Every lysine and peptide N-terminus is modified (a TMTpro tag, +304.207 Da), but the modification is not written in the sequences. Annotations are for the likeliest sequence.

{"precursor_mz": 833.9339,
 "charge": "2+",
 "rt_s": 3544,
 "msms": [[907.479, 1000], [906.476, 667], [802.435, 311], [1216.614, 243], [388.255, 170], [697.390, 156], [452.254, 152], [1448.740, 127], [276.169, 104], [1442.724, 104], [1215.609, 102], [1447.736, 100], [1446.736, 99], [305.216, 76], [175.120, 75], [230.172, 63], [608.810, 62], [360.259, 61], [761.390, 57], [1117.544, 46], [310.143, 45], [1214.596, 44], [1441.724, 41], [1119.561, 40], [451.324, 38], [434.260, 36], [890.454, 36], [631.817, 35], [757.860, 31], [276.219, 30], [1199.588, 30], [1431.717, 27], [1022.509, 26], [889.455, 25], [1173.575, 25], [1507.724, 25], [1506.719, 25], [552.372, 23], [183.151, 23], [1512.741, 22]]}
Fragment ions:
| m/z | ion |
|---|---|
| 175.120 | y1+ |
| 276.169 | y2+ |
| 906.476 | y7+ |
| 1215.609 | y10+ |
| 452.254 | b1+ |
| 761.390 | b4+ |
| 889.455 | y7-NH3+ |
| 697.390 | b4-CH4SO+ |
| 310.143 | internal PPD |
| 305.216 | intact tag |
Best candidate: M[Oxidation]PPDPYLQETR
P(correct): 0.90
Mods: oxidation on M1
Precursor error: +10.5 ppm
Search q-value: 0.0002

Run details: The biological material was derived from Mus musculus. Experimental condition: run type: fraction series; material: neocortex; fraction: basic pH fraction 42. Peptides were generated by digestion with trypsin. MS instrument: Orbitrap Exploris 480 | fragmentation: HCD.